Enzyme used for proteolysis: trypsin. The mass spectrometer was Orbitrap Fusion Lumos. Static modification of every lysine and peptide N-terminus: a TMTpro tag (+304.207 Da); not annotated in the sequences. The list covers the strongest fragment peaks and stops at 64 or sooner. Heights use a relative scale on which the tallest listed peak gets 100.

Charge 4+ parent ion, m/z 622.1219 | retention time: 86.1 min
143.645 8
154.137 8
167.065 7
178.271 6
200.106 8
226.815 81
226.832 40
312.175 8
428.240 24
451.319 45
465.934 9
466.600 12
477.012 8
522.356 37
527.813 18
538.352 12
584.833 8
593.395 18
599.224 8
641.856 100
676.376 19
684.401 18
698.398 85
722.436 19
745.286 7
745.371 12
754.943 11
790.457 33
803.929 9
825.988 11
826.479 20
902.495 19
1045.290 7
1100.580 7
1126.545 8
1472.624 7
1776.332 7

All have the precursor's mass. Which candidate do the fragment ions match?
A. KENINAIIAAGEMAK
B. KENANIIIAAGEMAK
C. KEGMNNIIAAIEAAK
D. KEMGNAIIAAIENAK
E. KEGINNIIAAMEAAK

C: KEGMNNIIAAIEAAK. Ion types: b and y; matched: 2 for A, 2 for B, 10 for C, 4 for D and 4 for E.

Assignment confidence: 99%
What each peak is: y1 at 451.319 | y2 at 522.356 | b4(2+) at 527.813 | b5(2+) at 584.833 | y3 at 593.395 | b6(2+) at 641.856 | b7(2+) at 698.398 | y4 at 722.436 | b8(2+) at 754.943 | b9(2+) at 790.457